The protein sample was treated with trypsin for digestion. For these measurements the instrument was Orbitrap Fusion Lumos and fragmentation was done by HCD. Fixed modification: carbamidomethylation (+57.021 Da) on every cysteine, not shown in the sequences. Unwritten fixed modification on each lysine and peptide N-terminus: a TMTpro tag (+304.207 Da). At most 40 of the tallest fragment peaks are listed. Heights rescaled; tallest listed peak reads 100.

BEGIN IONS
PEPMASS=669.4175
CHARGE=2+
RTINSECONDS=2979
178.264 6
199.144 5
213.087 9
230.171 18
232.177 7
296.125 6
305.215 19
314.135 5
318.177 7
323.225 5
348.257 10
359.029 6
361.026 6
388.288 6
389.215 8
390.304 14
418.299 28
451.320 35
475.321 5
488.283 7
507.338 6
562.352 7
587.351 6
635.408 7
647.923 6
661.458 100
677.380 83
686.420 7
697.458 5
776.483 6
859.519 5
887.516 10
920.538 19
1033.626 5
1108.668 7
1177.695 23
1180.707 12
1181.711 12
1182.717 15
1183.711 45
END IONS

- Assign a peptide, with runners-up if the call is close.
  1) IGSDPLK, probability 99%

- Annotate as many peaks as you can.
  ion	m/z
y1	451.320
y3	661.458
y4	776.483
y6	920.538
b1	418.299
b2	475.321
b3	562.352
b4	677.380
b6	887.516
a1	390.304
a6	859.519
internal-DP	213.087
intact tag	305.215

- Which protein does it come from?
  Triadin (Trdn, E9Q9K5), residues 84 to 90.

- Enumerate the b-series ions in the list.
  b1, b2, b3, b4 and b6.